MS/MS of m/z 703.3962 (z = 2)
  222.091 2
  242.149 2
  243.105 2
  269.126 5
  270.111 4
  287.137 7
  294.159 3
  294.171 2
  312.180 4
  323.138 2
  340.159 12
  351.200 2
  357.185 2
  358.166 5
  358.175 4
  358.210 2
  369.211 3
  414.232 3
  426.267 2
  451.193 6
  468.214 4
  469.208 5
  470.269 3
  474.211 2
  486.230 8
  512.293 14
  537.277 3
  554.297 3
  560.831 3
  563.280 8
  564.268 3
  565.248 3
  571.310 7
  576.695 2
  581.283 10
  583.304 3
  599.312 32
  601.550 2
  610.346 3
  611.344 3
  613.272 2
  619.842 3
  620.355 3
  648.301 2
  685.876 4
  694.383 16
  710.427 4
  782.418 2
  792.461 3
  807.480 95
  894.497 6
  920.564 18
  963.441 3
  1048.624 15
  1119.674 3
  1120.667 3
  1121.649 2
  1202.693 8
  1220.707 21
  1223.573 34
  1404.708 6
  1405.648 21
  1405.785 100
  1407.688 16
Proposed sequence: GQTAQLPVVSLHR (high, 99%)
Precursor mass error: -4.2 ppm
Share of listed intensity explained: 67%
Taxon: Akkermansia muciniphila
Observed mass: 1404.778 Da
Residues the ladder does not order: G1-Q2, S10-L11, H12-R13
Explained peaks:
QL internal 242.149
b3-H2O 269.126
b3-NH3 270.111
b3 287.137
y2 312.180
b4-H2O 340.159
b4 358.175
TAQL internal 414.232
b5-H2O 468.214
b5-NH3 469.208
b5 486.230
y4 512.293
b6 599.312
p-H2O(2+) 694.383
y6 710.427
y7 807.480
b9 894.497
y8 920.564
y9 1048.624
y10 1119.674
y10 M+1 1120.667
y11-H2O 1202.693
y11 1220.707
p 1405.785

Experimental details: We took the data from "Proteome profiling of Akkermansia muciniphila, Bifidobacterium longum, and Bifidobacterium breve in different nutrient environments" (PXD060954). Species: Akkermansia muciniphila ATCC BAA-835. Sample conditions: strain: ATCC BAA-835; treatment: monoculture; medium: BHI base medium; material: cell pellet; time: 24 h. Protease for the digest: trypsin. The instrument was timsTOF Pro.